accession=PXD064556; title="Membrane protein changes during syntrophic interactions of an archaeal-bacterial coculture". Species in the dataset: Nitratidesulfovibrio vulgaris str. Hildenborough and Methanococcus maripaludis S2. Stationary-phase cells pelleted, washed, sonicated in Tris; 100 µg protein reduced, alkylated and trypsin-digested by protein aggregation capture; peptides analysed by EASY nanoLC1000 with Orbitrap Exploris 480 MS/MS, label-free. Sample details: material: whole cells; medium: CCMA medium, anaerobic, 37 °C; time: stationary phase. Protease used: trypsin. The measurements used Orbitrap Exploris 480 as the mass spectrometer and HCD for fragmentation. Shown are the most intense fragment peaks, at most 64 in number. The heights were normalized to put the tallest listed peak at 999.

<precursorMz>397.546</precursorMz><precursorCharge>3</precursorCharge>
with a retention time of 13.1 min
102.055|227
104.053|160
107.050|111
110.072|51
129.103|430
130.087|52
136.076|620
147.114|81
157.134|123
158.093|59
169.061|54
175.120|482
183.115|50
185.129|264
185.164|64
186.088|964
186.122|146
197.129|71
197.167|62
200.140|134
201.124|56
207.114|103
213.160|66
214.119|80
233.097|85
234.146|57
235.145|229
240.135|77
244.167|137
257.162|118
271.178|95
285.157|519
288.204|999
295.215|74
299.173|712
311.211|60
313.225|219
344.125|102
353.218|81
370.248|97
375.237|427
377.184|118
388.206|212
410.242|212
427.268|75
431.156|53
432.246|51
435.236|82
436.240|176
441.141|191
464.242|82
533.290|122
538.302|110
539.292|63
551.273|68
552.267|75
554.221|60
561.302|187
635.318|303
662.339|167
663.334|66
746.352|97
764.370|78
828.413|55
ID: KALNEN(-nh3)YSIR [likely, 75%]
Peak labels:
imm. E 102.055
imm. Y 136.076
y1-NH3 158.093
y1 175.120
b2-NH3 183.115
b2 200.140
y2-NH3 271.178
y2 288.204
b3-H2O 295.215
internal ALN 299.173
b3 313.225
y3 375.237
b4-NH3 410.242
b4 427.268
y4 538.302
y5 635.318
y6-H2O 746.352